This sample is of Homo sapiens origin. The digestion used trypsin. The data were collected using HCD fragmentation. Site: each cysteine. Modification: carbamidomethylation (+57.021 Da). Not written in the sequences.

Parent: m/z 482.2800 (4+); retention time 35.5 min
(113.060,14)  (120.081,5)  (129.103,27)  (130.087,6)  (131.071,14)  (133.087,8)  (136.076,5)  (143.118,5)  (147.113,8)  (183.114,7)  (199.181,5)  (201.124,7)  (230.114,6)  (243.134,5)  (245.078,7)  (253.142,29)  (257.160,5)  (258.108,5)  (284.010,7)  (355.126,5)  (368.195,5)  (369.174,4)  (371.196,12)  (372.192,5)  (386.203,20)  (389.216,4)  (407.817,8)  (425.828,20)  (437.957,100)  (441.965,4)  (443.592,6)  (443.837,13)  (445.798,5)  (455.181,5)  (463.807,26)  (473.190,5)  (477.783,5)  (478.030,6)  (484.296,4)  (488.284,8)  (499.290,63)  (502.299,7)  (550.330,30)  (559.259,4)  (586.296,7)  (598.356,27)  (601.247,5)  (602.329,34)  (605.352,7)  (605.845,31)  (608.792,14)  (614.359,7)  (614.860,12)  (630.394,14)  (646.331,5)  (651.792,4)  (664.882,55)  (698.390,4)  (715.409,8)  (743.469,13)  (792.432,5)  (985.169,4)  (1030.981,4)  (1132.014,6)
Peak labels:
147.11 → y(1) +K
502.30 → y(4) +QQV
630.39 → y(5) +K
550.33 → y(9)++
614.36 → y(10)++ +Q
664.88 → y(11)++ +T
443.59 → y(11)+++
257.16 → b(2) +KQ
386.20 → b(3) +E
499.29 → b(4) +L
598.36 → b(5) +V
129.10 → y(1)-H2O
130.09 → y(1)-NH3
484.30 → y(8)-H2O++
605.35 → y(10)-H2O++
605.85 → y(10)-NH3++
368.20 → b(3)-H2O
369.17 → b(3)-NH3
477.78 → precursor-H2O++++
478.03 → precursor-NH3++++
371.20 → QEL internal
Top hit: KQELVTQNELLKQQVK (99%)
Modified residues: none; Theoretical neutral mass: 1925.0946 Da; Source protein: TNFAIP3-interacting protein 1 (TNIP1, Q15025); Protein's organism: Homo sapiens